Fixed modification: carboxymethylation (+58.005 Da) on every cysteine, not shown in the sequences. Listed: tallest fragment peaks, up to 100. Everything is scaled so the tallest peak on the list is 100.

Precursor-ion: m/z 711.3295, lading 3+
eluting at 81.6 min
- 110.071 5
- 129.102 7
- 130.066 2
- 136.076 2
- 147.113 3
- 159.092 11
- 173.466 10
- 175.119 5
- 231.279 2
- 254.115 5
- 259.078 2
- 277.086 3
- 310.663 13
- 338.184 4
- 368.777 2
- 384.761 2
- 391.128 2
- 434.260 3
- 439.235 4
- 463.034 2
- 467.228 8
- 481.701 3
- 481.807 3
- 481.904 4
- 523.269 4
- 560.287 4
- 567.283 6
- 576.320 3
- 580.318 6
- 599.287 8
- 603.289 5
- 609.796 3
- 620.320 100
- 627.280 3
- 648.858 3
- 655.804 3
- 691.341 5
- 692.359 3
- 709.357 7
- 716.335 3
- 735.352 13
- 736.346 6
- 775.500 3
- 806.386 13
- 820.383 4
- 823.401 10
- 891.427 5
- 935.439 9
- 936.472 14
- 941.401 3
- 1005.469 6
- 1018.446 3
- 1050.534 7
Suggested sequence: SELHIENLNM[Oxidation]EADPGQYR
Estimated confidence: 0.99
Protein: Basigin (BSG, P35613)
Protein positions: 283-300
Identified fragments: [(110.07, "imm H"), (136.08, "imm Y"), (175.12, "y1"), (259.08, "M[Oxidation]E-H2O internal"), (277.09, "M[Oxidation]E internal"), (310.66, "y5^2+"), (338.18, "y2"), (391.13, "NM[Oxidation]E internal"), (439.24, "a4"), (467.23, "b4"), (523.27, "y4"), (580.32, "b5"), (599.29, "b10^2+"), (603.29, "y5-NH3"), (620.32, "y5"), (691.34, "b6-H2O"), (709.36, "b6"), (735.35, "y6"), (806.39, "y7"), (823.40, "b7"), (935.44, "y8"), (936.47, "b8"), (1050.53, "b9")]

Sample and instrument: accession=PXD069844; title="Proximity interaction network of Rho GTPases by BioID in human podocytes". Organism of origin: Homo sapiens. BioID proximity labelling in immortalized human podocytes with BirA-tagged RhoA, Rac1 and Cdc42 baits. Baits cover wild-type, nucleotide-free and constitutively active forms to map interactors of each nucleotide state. Conditions of this sample: material: immortalized podocytes, streptavidin pulldown; treatment: BioID bait Rac1; genotype: wild type. Enzyme used for proteolysis: trypsin. MS/MS acquired on Orbitrap Fusion.